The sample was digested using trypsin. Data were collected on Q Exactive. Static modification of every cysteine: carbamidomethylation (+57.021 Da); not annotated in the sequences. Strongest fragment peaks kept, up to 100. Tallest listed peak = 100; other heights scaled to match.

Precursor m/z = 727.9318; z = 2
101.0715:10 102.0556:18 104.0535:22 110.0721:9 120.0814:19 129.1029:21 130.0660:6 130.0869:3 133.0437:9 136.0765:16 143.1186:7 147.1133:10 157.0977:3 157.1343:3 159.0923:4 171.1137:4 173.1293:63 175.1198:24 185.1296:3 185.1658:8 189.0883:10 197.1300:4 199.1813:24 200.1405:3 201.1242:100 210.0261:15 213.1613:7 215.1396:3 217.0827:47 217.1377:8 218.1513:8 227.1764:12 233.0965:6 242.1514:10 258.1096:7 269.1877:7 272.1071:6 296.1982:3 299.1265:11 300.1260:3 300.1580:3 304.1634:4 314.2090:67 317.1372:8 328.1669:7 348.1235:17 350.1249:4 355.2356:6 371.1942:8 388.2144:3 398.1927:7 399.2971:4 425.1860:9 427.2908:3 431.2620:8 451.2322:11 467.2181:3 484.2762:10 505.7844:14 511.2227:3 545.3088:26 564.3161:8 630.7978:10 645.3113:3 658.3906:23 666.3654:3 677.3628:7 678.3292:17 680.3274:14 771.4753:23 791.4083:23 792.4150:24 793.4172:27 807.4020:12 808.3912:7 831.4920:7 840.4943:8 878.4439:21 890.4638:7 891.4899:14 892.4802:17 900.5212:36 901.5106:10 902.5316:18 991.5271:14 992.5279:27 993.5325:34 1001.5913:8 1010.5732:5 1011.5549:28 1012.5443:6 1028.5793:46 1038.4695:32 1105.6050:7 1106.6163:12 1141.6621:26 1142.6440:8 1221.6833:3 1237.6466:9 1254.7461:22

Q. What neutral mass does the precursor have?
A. A neutral mass of 1453.849 Da follows from (m/z − 1.00728) × 2.

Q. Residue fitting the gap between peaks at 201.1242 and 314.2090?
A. The gap comes to 113.0848. The residue that fits is leucine or isoleucine (L/I), residue mass 113.0841.

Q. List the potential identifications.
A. TVLIQELINNVAK - 99%

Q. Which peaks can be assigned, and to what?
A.
ion	m/z
imm. Q	101.0715
imm. E	102.0556
y_1-H2O+	129.1029
y_1-NH3+	130.0869
y_1+	147.1133
a_2+	173.1293
y_2-H2O+	200.1405
b_2+	201.1242
y_2+	218.1513
b_3-H2O+	296.1982
b_3+	314.2090
LIQ internal	355.2356
IQE internal	371.1942
a_4+	399.2971
b_4+	427.2908
y_4+	431.2620
LIQE internal	484.2762
y_9-H2O++	505.7844
y_5+	545.3088
y_6+	658.3906
y_7+	771.4753
y_8+	900.5212
y_9-H2O+	1010.5732
y_9-NH3+	1011.5549
y_9+	1028.5793
y_10+	1141.6621
y_11+	1254.7461
Probably co-isolated: SEMLTVLSEMGVR/2 at m/z 726.37, with y_1+ 175.1198, b_2+ 217.0827, b_3+ 348.1235, y_6+ 678.3292, y_7+ 791.4083, y_9+ 991.5271